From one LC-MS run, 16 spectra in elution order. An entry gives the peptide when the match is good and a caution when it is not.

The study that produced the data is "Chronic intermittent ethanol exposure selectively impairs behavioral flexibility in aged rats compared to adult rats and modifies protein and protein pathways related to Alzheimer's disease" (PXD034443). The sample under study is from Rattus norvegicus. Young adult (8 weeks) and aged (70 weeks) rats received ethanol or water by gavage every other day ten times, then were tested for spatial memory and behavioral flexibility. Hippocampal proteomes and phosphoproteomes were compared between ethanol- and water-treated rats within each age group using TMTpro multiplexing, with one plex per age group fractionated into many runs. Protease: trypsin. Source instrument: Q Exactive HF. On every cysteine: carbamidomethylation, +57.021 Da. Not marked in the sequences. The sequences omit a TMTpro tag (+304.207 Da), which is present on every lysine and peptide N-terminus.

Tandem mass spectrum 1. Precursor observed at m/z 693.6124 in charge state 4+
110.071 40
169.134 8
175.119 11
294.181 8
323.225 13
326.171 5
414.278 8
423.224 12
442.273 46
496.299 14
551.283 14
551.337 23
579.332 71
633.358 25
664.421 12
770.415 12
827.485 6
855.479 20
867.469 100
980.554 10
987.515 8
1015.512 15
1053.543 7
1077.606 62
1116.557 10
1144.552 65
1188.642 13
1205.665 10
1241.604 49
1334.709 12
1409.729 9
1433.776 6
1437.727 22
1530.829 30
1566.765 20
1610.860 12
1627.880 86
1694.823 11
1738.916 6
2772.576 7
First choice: HHLYCEPPVEQPLPHHHALR, probability 0.99
Annotated peaks:
110.071 40 immonium H
169.134 8 ?
175.119 11 y1
294.181 8 int(PPV)
323.225 13 ?
326.171 5 int(PVE)
414.278 8 a1
423.224 12 int(EPPV)
442.273 46 b1
496.299 14 y4
551.283 14 int(PPVEQ)
551.337 23 a2
579.332 71 b2
633.358 25 y5
664.421 12 a3
770.415 12 y6
827.485 6 a4
855.479 20 b4
867.469 100 y7
980.554 10 y8
987.515 8 a5
1015.512 15 b5
1053.543 7 ?
1077.606 62 y9
1116.557 10 a6
1144.552 65 b6
1188.642 13 y10-NH3
1205.665 10 y10
1241.604 49 b7
1334.709 12 y11
1409.729 9 a9
1433.776 6 y12
1437.727 22 b9
1530.829 30 y13
1566.765 20 b10
1610.860 12 y14-NH3
1627.880 86 y14
1694.823 11 b11
1738.916 6 y15-H2O
2772.576 7 ?

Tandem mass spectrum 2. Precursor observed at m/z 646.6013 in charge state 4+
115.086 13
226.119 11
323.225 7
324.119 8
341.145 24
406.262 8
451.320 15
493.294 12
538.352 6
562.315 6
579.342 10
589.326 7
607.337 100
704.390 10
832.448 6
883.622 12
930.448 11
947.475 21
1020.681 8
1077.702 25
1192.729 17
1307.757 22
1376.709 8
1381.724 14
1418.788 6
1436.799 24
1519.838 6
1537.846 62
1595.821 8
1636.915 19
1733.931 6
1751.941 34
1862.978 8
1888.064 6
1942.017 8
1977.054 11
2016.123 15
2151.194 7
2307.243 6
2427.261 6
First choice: TSNPQDVTEDDGHKK, probability 0.99
Annotated peaks:
115.086 13 ?
226.119 11 int(PQ)
323.225 7 ?
324.119 8 ?
341.145 24 int(PQD)
406.262 8 b1
451.320 15 y1
493.294 12 b2
538.352 6 ?
562.315 6 ?
579.342 10 a3
589.326 7 b3-H2O
607.337 100 b3
704.390 10 b4
832.448 6 b5
883.622 12 y2
930.448 11 b6-NH3
947.475 21 b6
1020.681 8 y3
1077.702 25 y4
1192.729 17 y5
1307.757 22 y6
1376.709 8 ?
1381.724 14 ?
1418.788 6 y7-H2O
1436.799 24 y7
1519.838 6 y8-H2O
1537.846 62 y8
1595.821 8 ?
1636.915 19 y9
1733.931 6 y10-H2O
1751.941 34 y10
1862.978 8 y11-NH3
1888.064 6 ?
1942.017 8 ?
1977.054 11 y12
2016.123 15 ?
2151.194 7 ?
2307.243 6 ?
2427.261 6 ?

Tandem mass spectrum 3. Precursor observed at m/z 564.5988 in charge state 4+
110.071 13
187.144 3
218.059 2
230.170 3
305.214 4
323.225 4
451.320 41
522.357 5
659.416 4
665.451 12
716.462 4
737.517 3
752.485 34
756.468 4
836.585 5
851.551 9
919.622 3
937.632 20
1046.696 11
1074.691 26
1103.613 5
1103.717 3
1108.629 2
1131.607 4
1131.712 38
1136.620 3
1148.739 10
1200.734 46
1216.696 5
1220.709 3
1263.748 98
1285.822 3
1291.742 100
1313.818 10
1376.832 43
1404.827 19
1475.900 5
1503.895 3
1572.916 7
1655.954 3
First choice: KVTHGCIVSTIK, probability 0.99
Annotated peaks:
110.071 13 immonium H
187.144 3 ?
218.059 2 int(GC)
230.170 3 ?
305.214 4 cleaved tag
323.225 4 ?
451.320 41 y1
522.357 5 ?
659.416 4 ?
665.451 12 y3
716.462 4 ?
737.517 3 b1
752.485 34 y4
756.468 4 ?
836.585 5 b2
851.551 9 y5
919.622 3 b3-H2O
937.632 20 b3
1046.696 11 a4
1074.691 26 b4
1103.613 5 ?
1103.717 3 a5
1108.629 2 ?
1131.607 4 ?
1131.712 38 b5
1136.620 3 ?
1148.739 10 ?
1200.734 46 ?
1216.696 5 ?
1220.709 3 ?
1263.748 98 a6
1285.822 3 ?
1291.742 100 b6
1313.818 10 ?
1376.832 43 a7
1404.827 19 b7
1475.900 5 a8
1503.895 3 b8
1572.916 7 b9-H2O
1655.954 3 ?

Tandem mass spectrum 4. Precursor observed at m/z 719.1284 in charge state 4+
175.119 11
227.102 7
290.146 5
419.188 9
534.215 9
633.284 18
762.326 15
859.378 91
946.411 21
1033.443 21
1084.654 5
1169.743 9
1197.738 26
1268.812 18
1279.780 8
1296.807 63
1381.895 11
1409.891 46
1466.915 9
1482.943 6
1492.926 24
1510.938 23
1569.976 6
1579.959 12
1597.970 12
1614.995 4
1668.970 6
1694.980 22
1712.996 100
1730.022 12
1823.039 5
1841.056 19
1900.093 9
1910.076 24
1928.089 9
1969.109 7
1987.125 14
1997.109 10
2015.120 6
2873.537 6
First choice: RRPTPATLVLTSDQSSPEVDEDR, probability 0.99
Annotated peaks:
175.119 11 y1
227.102 7 int(PE)
290.146 5 y2
419.188 9 y3
534.215 9 y4
633.284 18 y5
762.326 15 y6
859.378 91 y7
946.411 21 y8
1033.443 21 y9
1084.654 5 b7
1169.743 9 a8
1197.738 26 b8
1268.812 18 a9
1279.780 8 b9-NH3
1296.807 63 b9
1381.895 11 a10
1409.891 46 b10
1466.915 9 ?
1482.943 6 a11
1492.926 24 b11-H2O
1510.938 23 b11
1569.976 6 a12
1579.959 12 b12-H2O
1597.970 12 b12
1614.995 4 ?
1668.970 6 ?
1694.980 22 b13-H2O
1712.996 100 b13
1730.022 12 ?
1823.039 5 b14-H2O
1841.056 19 b14
1900.093 9 a15
1910.076 24 b15-H2O
1928.089 9 b15
1969.109 7 ?
1987.125 14 a16
1997.109 10 b16-H2O
2015.120 6 b16
2873.537 6 ?

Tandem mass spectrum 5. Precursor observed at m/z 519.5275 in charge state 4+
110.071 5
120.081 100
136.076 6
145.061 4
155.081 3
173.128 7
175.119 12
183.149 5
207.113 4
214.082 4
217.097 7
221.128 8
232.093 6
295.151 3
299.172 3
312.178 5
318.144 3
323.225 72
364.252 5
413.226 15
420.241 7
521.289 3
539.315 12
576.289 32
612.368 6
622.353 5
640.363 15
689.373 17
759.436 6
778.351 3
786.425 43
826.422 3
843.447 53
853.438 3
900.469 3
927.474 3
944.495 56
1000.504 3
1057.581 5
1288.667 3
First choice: FSTFSGSITGPLYTHR, probability 0.99
Annotated peaks:
110.071 5 immonium H
120.081 100 immonium F
136.076 6 immonium Y
145.061 4 int(SG)
155.081 3 int(GP)
173.128 7 ?
175.119 12 y1
183.149 5 ?
207.113 4 ?
214.082 4 int(SGS-H2O)
217.097 7 ?
221.128 8 ?
232.093 6 int(SGS)
295.151 3 y2-NH3
299.172 3 ?
312.178 5 y2
318.144 3 ?
323.225 72 ?
364.252 5 ?
413.226 15 y3
420.241 7 ?
521.289 3 ?
539.315 12 b2
576.289 32 y4
612.368 6 a3
622.353 5 b3-H2O
640.363 15 b3
689.373 17 y5
759.436 6 ?
778.351 3 ?
786.425 43 y6
826.422 3 y7-NH3
843.447 53 y7
853.438 3 ?
900.469 3 ?
927.474 3 y8-NH3
944.495 56 y8
1000.504 3 b7-H2O
1057.581 5 y9
1288.667 3 y12

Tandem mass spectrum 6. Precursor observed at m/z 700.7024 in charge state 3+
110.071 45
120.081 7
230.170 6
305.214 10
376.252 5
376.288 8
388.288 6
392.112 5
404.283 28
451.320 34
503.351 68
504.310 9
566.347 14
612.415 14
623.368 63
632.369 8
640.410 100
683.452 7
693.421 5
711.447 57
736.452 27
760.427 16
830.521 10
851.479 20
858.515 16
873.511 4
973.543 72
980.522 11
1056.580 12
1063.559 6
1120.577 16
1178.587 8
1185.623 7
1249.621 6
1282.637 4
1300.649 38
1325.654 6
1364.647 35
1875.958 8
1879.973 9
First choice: VVHAFDM[Oxidation]EDLGDK, probability 0.99
Annotated peaks:
110.071 45 immonium H
120.081 7 immonium F
230.170 6 ?
305.214 10 cleaved tag
376.252 5 ?
376.288 8 a1
388.288 6 ?
392.112 5 int(DM[Oxidation]E)
404.283 28 b1
451.320 34 y1
503.351 68 b2
504.310 9 ?
566.347 14 y2
612.415 14 a3
623.368 63 y3
632.369 8 ?
640.410 100 b3
683.452 7 a4
693.421 5 ?
711.447 57 b4
736.452 27 y4
760.427 16 ?
830.521 10 a5
851.479 20 y5
858.515 16 b5
873.511 4 ?
973.543 72 b6
980.522 11 y6
1056.580 12 b7-CH4SO
1063.559 6 y7-CH4SO
1120.577 16 b7
1178.587 8 y8-CH4SO
1185.623 7 b8-CH4SO
1249.621 6 b8
1282.637 4 ?
1300.649 38 b9-CH4SO
1325.654 6 y9-CH4SO
1364.647 35 b9
1875.958 8 ?
1879.973 9 ?
Further peaks fit a co-eluting peptide: AQQQLEQEFNQK/3 at m/z 700.38, with 504.310 is b2 | 632.369 is b3 | 693.421 is y3 | 760.427 is b4 | 873.511 is b5

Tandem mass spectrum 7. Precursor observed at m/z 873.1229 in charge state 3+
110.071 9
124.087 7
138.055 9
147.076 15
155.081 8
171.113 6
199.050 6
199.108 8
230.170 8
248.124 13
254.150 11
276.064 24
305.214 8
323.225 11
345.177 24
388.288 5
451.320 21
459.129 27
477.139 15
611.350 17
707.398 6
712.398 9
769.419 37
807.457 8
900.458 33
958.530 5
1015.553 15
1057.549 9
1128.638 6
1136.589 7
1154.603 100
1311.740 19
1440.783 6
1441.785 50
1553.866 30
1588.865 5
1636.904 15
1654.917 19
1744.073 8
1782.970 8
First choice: KMVTEDEITQTESTAPTQ, probability 0.60
Annotated peaks:
110.071 9 ?
124.087 7 ?
138.055 9 ?
147.076 15 y1
155.081 8 ?
171.113 6 ?
199.050 6 ?
199.108 8 ?
230.170 8 ?
248.124 13 y2
254.150 11 ?
276.064 24 ?
305.214 8 cleaved tag
323.225 11 ?
345.177 24 y3
388.288 5 ?
451.320 21 ?
459.129 27 ?
477.139 15 ?
611.350 17 ?
707.398 6 ?
712.398 9 b7-H2O^2+
769.419 37 b8-NH3^2+
807.457 8 ?
900.458 33 ?
958.530 5 ?
1015.553 15 ?
1057.549 9 ?
1128.638 6 ?
1136.589 7 ?
1154.603 100 ?
1311.740 19 ?
1440.783 6 ?
1441.785 50 b7
1553.866 30 ?
1588.865 5 ?
1636.904 15 ?
1654.917 19 ?
1744.073 8 ?
1782.970 8 ?

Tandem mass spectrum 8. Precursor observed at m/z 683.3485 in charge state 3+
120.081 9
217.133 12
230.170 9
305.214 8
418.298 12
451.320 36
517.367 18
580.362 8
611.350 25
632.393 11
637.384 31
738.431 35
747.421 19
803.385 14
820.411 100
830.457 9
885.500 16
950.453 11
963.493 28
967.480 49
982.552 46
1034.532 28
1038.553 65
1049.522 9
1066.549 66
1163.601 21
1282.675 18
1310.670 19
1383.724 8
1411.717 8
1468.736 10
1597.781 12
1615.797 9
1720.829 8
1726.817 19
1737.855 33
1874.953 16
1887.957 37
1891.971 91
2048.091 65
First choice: LVDDTDAMSNACK, probability 0.99
Annotated peaks:
120.081 9 ?
217.133 12 ?
230.170 9 ?
305.214 8 cleaved tag
418.298 12 b1
451.320 36 y1
517.367 18 b2
580.362 8 ?
611.350 25 y2
632.393 11 b3
637.384 31 ?
738.431 35 ?
747.421 19 b4
803.385 14 ?
820.411 100 ?
830.457 9 b5-H2O
885.500 16 ?
950.453 11 ?
963.493 28 b6
967.480 49 ?
982.552 46 ?
1034.532 28 b7
1038.553 65 ?
1049.522 9 ?
1066.549 66 ?
1163.601 21 ?
1282.675 18 ?
1310.670 19 ?
1383.724 8 ?
1411.717 8 ?
1468.736 10 ?
1597.781 12 ?
1615.797 9 ?
1720.829 8 ?
1726.817 19 ?
1737.855 33 ?
1874.953 16 ?
1887.957 37 ?
1891.971 91 ?
2048.091 65 ?

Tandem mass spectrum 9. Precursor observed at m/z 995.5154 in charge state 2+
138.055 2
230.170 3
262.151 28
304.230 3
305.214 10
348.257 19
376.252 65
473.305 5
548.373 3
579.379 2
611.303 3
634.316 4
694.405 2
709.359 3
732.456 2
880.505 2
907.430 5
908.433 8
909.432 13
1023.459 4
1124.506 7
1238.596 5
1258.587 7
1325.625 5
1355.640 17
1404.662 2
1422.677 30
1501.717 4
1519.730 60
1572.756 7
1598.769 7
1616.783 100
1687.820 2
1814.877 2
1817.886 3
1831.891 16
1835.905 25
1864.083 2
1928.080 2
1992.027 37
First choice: APPPSLTDCIGTVDSR, probability 0.90
Annotated peaks:
138.055 2 ?
230.170 3 ?
262.151 28 y2
304.230 3 ?
305.214 10 cleaved tag
348.257 19 a1
376.252 65 b1
473.305 5 b2
548.373 3 ?
579.379 2 ?
611.303 3 int(PPSLTD)
634.316 4 y6
694.405 2 ?
709.359 3 ?
732.456 2 ?
880.505 2 ?
907.430 5 y8
908.433 8 ?
909.432 13 ?
1023.459 4 ?
1124.506 7 ?
1238.596 5 ?
1258.587 7 ?
1325.625 5 ?
1355.640 17 ?
1404.662 2 ?
1422.677 30 ?
1501.717 4 ?
1519.730 60 ?
1572.756 7 ?
1598.769 7 ?
1616.783 100 ?
1687.820 2 ?
1814.877 2 ?
1817.886 3 ?
1831.891 16 ?
1835.905 25 ?
1864.083 2 ?
1928.080 2 ?
1992.027 37 ?

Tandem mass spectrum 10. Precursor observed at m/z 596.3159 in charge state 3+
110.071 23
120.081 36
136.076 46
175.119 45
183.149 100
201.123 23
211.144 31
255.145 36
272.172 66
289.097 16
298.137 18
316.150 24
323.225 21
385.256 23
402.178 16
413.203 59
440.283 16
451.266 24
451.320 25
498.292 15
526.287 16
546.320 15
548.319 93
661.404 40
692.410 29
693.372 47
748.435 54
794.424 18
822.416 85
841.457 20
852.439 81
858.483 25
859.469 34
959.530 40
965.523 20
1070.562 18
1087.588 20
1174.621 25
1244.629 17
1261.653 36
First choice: GTTEEICQIYLR, probability 0.99
Annotated peaks:
110.071 23 ?
120.081 36 ?
136.076 46 immonium Y
175.119 45 y1
183.149 100 ?
201.123 23 ?
211.144 31 ?
255.145 36 ?
272.172 66 ?
289.097 16 ?
298.137 18 ?
316.150 24 ?
323.225 21 ?
385.256 23 ?
402.178 16 int(ICQ)
413.203 59 ?
440.283 16 ?
451.266 24 y3
451.320 25 ?
498.292 15 ?
526.287 16 ?
546.320 15 b3-H2O
548.319 93 ?
661.404 40 ?
692.410 29 y5
693.372 47 b4
748.435 54 ?
794.424 18 a5
822.416 85 b5
841.457 20 ?
852.439 81 y6
858.483 25 ?
859.469 34 ?
959.530 40 ?
965.523 20 y7
1070.562 18 ?
1087.588 20 ?
1174.621 25 ?
1244.629 17 ?
1261.653 36 ?

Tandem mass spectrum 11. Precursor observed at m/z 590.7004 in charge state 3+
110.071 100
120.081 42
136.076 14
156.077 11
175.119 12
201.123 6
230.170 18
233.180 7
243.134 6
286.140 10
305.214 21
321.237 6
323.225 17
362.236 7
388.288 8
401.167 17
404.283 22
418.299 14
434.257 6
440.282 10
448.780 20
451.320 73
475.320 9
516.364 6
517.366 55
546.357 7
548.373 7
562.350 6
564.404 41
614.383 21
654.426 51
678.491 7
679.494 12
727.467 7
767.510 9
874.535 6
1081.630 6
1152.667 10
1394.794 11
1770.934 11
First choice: VLHLEFLYK, probability 0.99
Annotated peaks:
110.071 100 immonium H
120.081 42 immonium F
136.076 14 immonium Y
156.077 11 ?
175.119 12 ?
201.123 6 ?
230.170 18 ?
233.180 7 ?
243.134 6 int(LE)
286.140 10 ?
305.214 21 cleaved tag
321.237 6 ?
323.225 17 ?
362.236 7 ?
388.288 8 ?
401.167 17 ?
404.283 22 b1
418.299 14 ?
434.257 6 ?
440.282 10 ?
448.780 20 b5^2+
451.320 73 y1
475.320 9 ?
516.364 6 ?
517.366 55 b2
546.357 7 ?
548.373 7 ?
562.350 6 ?
564.404 41 ?
614.383 21 y2
654.426 51 b3
678.491 7 ?
679.494 12 ?
727.467 7 y3
767.510 9 b4
874.535 6 y4
1081.630 6 ?
1152.667 10 ?
1394.794 11 ?
1770.934 11 ?

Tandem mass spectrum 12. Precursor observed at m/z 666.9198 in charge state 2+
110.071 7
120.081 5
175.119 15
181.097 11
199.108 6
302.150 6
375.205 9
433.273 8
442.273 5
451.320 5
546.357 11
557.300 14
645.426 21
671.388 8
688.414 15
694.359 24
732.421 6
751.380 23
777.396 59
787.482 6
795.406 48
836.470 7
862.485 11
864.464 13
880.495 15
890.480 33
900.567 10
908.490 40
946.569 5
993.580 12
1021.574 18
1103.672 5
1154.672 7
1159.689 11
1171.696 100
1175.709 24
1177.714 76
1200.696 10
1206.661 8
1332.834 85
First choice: QLVPFGLVR, probability 0.90
Annotated peaks:
110.071 7 ?
120.081 5 immonium F
175.119 15 y1
181.097 11 ?
199.108 6 ?
302.150 6 ?
375.205 9 ?
433.273 8 b1
442.273 5 y8-NH3^2+
451.320 5 ?
546.357 11 b2
557.300 14 ?
645.426 21 b3
671.388 8 y6-NH3
688.414 15 y6
694.359 24 ?
732.421 6 ?
751.380 23 ?
777.396 59 ?
787.482 6 y7
795.406 48 ?
836.470 7 ?
862.485 11 ?
864.464 13 ?
880.495 15 ?
890.480 33 ?
900.567 10 y8
908.490 40 ?
946.569 5 b6
993.580 12 ?
1021.574 18 ?
1103.672 5 ?
1154.672 7 ?
1159.689 11 ?
1171.696 100 ?
1175.709 24 ?
1177.714 76 ?
1200.696 10 ?
1206.661 8 ?
1332.834 85 precursor

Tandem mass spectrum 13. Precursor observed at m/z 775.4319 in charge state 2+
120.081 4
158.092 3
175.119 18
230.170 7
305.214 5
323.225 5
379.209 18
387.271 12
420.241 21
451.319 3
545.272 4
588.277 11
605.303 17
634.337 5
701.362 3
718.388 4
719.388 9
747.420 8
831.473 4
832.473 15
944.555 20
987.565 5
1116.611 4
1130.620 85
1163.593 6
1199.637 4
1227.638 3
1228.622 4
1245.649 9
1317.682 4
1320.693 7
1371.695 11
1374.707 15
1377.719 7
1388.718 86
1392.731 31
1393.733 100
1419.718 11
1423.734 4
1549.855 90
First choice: EEALLGMDLVR, probability 0.90
Annotated peaks:
120.081 4 ?
158.092 3 y1-NH3
175.119 18 y1
230.170 7 ?
305.214 5 cleaved tag
323.225 5 ?
379.209 18 ?
387.271 12 y3
420.241 21 ?
451.319 3 ?
545.272 4 ?
588.277 11 ?
605.303 17 ?
634.337 5 b3
701.362 3 ?
718.388 4 ?
719.388 9 ?
747.420 8 b4
831.473 4 ?
832.473 15 ?
944.555 20 ?
987.565 5 y9
1116.611 4 y10
1130.620 85 ?
1163.593 6 b8
1199.637 4 ?
1227.638 3 ?
1228.622 4 ?
1245.649 9 ?
1317.682 4 ?
1320.693 7 ?
1371.695 11 ?
1374.707 15 ?
1377.719 7 ?
1388.718 86 ?
1392.731 31 ?
1393.733 100 ?
1419.718 11 ?
1423.734 4 ?
1549.855 90 precursor

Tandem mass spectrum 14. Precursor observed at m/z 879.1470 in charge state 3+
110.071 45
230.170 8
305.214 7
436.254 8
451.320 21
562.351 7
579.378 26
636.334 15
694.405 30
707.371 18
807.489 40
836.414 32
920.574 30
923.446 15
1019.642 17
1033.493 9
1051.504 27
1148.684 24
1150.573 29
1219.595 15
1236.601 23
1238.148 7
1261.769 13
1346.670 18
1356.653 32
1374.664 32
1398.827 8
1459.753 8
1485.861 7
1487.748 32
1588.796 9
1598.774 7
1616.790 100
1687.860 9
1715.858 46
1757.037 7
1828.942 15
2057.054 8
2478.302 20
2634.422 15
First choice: MAEAESQVSHLEVILDQK, probability 0.99
Annotated peaks:
110.071 45 immonium H
230.170 8 ?
305.214 7 cleaved tag
436.254 8 b1
451.320 21 y1
562.351 7 y2-NH3
579.378 26 y2
636.334 15 b3
694.405 30 y3
707.371 18 b4
807.489 40 y4
836.414 32 b5
920.574 30 y5
923.446 15 b6
1019.642 17 y6
1033.493 9 b7-H2O
1051.504 27 b7
1148.684 24 y7
1150.573 29 b8
1219.595 15 b9-H2O
1236.601 23 ?
1238.148 7 ?
1261.769 13 y8
1346.670 18 a10
1356.653 32 b10-H2O
1374.664 32 b10
1398.827 8 y9
1459.753 8 a11
1485.861 7 y10
1487.748 32 b11
1588.796 9 a12
1598.774 7 b12-H2O
1616.790 100 b12
1687.860 9 a13
1715.858 46 b13
1757.037 7 ?
1828.942 15 b14
2057.054 8 b16
2478.302 20 ?
2634.422 15 ?

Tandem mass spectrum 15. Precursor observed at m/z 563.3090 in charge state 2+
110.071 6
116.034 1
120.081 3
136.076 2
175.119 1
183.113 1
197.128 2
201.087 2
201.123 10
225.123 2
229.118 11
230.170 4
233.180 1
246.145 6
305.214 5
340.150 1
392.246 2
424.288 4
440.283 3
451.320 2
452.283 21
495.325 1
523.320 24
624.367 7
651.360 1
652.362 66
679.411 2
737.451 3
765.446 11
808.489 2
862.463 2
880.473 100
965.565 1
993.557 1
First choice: FAELDIN, probability 0.99
Annotated peaks:
110.071 6 ?
116.034 1 y1-NH3
120.081 3 immonium F
136.076 2 ?
175.119 1 ?
183.113 1 ?
197.128 2 ?
201.087 2 int(AE)
201.123 10 ?
225.123 2 ?
229.118 11 y2-NH3
230.170 4 ?
233.180 1 ?
246.145 6 y2
305.214 5 cleaved tag
340.150 1 ?
392.246 2 ?
424.288 4 a1
440.283 3 ?
451.320 2 ?
452.283 21 b1
495.325 1 a2
523.320 24 b2
624.367 7 a3
651.360 1 ?
652.362 66 b3
679.411 2 ?
737.451 3 a4
765.446 11 b4
808.489 2 ?
862.463 2 b5-H2O
880.473 100 b5
965.565 1 a6
993.557 1 b6

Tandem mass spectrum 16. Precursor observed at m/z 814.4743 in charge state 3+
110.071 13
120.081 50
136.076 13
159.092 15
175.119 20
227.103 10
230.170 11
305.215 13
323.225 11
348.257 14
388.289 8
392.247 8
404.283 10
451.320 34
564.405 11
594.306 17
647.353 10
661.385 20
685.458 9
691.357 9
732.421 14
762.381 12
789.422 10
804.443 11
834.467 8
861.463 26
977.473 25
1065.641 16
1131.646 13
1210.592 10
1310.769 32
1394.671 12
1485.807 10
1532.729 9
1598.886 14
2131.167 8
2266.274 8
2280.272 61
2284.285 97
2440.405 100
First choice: SFCKPQELLSLLIER, probability 0.90
Annotated peaks:
110.071 13 ?
120.081 50 immonium F
136.076 13 ?
159.092 15 ?
175.119 20 y1
227.103 10 ?
230.170 11 ?
305.215 13 cleaved tag
323.225 11 ?
348.257 14 ?
388.289 8 ?
392.247 8 b1
404.283 10 ?
451.320 34 ?
564.405 11 ?
594.306 17 ?
647.353 10 ?
661.385 20 ?
685.458 9 ?
691.357 9 ?
732.421 14 ?
762.381 12 ?
789.422 10 ?
804.443 11 ?
834.467 8 ?
861.463 26 ?
977.473 25 ?
1065.641 16 ?
1131.646 13 b4
1210.592 10 ?
1310.769 32 y11
1394.671 12 ?
1485.807 10 b7
1532.729 9 ?
1598.886 14 b8
2131.167 8 ?
2266.274 8 ?
2280.272 61 ?
2284.285 97 ?
2440.405 100 ?